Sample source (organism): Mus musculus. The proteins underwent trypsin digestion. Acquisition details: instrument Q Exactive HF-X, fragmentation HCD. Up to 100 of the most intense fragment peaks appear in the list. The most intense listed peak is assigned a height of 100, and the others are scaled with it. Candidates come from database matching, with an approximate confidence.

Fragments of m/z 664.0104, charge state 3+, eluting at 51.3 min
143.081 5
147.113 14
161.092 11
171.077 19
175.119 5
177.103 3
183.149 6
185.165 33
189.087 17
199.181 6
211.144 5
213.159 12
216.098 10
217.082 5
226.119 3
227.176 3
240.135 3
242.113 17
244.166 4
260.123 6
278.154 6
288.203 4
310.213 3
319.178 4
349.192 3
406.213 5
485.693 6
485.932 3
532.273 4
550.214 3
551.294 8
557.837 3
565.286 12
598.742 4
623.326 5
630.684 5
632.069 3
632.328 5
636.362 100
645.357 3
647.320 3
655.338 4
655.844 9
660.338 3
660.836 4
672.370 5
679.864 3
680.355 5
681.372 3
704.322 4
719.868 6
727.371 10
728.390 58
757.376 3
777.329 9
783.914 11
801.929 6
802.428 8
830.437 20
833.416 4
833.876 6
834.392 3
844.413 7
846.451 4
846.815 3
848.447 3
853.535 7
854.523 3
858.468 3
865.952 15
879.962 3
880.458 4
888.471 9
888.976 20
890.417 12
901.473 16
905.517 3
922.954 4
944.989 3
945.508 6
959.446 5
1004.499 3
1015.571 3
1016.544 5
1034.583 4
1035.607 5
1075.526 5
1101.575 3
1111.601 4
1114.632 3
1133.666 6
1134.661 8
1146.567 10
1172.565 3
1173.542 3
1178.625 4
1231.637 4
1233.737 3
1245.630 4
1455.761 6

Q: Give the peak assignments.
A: y1 +K (147.113), y2 +M (278.154), y3 +A (349.192), y4 +G (406.213), y9 (1004.499), y10 +A (1075.526), y11 +A (1146.567), y12 +V (1245.630), y12²⁺ (623.326), y13²⁺ +L (679.864), y14 +P (1455.761), y14²⁺ (728.390), y15²⁺ +F (801.929), y16²⁺ +G (830.437), y17²⁺ +A (865.952), y18²⁺ +A (901.473), y19²⁺ +S (944.989), b2 +TS (189.087), b3 +A (260.123), y14-NH3²⁺ (719.868), b2-H2O (171.077), b3-H2O (242.113), b8-H2O (727.371), b16-H2O²⁺ (783.914), a2 (161.092), internal PLV (310.213), y15²⁺ 13C (802.428)

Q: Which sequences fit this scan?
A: TSAAGFPLVAAQRNEAGAMK - 99%

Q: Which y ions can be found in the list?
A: y1, y2, y3, y4, y9, y10, y11, y12, y13, y14, y15, y16, y17, y18 and y19.

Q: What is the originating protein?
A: Zinc finger CCCH-type antiviral protein 1 (Zc3hav1, Q3UPF5), residues 349 to 368.

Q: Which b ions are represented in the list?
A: b2 and b3.